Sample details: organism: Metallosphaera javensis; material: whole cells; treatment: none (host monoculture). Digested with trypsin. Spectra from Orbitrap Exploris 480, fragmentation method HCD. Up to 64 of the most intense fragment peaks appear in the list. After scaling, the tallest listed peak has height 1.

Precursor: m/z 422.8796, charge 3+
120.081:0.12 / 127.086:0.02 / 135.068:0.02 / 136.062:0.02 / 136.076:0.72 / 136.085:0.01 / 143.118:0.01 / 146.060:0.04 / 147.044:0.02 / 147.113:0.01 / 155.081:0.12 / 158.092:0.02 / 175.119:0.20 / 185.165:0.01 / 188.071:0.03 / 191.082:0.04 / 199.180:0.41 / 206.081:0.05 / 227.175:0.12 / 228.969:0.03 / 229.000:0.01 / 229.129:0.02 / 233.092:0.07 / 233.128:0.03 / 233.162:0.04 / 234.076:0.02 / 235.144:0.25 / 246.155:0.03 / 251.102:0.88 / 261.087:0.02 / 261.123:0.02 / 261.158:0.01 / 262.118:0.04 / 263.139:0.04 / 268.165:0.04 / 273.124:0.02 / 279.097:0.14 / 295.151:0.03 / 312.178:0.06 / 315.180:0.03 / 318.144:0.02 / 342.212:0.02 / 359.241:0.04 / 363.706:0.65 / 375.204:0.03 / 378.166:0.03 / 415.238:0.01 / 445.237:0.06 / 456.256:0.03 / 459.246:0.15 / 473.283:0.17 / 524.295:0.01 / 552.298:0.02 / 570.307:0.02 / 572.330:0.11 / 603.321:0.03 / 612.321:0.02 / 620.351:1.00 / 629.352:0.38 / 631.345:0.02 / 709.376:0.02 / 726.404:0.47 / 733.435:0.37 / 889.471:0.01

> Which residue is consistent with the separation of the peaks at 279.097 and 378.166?
A difference of 99.069 is observed; it matches valine (V), residue mass 99.068.

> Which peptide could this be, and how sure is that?
DYVYPGLFHR
P(correct): 0.99

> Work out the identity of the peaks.
120.081 imm F | 127.086 internal PG-CO | 136.076 imm Y | 155.081 internal PG | 158.092 y_1-NH3 | 175.119 y_1 | 233.128 internal YP-CO | 235.144 internal YV-CO | 251.102 a_2 | 261.087 b_2-H2O | 261.123 internal YP | 261.158 internal LF | 263.139 internal YV | 268.165 internal PGL | 279.097 b_2 | 295.151 y_2-NH3 | 312.178 y_2 | 315.180 y_5²⁺ | 318.144 internal YPG | 363.706 y_6²⁺ | 378.166 b_3 | 445.237 y_7²⁺ | 459.246 y_3 | 572.330 y_4 | 612.321 y_5-NH3 | 629.352 y_5 | 709.376 y_6-NH3 | 726.404 y_6 | 889.471 y_7

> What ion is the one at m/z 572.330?
Ion y_4 is the peak at m/z 572.330: the last 4 residues (LFHR), charge 1+.

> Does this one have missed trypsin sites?
None present.

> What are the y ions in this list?
y1, y2, y3, y4, y5, y6 and y7.

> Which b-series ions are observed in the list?
b2 and b3.